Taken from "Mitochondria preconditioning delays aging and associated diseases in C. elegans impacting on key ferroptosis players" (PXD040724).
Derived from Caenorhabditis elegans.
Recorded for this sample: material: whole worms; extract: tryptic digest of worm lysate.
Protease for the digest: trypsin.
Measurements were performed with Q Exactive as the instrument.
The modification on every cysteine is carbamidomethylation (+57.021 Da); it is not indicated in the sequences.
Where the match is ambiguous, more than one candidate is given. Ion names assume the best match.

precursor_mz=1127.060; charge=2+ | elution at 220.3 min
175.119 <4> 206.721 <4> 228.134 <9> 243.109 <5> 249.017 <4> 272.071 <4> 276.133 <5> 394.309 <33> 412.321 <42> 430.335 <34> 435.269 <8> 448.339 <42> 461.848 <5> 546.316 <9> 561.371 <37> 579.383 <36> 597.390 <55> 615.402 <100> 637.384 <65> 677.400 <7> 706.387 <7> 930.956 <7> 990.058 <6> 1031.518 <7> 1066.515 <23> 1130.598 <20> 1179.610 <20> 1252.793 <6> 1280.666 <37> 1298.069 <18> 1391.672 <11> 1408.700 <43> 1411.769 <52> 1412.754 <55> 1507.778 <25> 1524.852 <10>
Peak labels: 175.119 is y1 +R, 435.269 is y3 +FL, 677.400 is y5 +LE, 1066.515 is y8 +MEE, 1179.610 is y9 +L, 1280.666 is y10 +T, 1408.700 is y11 +Q, 1507.778 is y12 +V, 1391.672 is y11-NH3, 930.956 is y15-NH3^2
ID: IDFQNQVQTLMEELEFLR 90%
Modified residues: none; Molecular formula: C100H157N25O32S; Monoisotopic mass: 2252.1147 Da; Share of listed intensity explained: 22%; Bonds covered: 8 of 17; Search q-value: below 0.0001; Protein match: Intermediate filament protein ifb-1 (ifb-1, Q19289); Location: 241-258; Protein's organism: Caenorhabditis elegans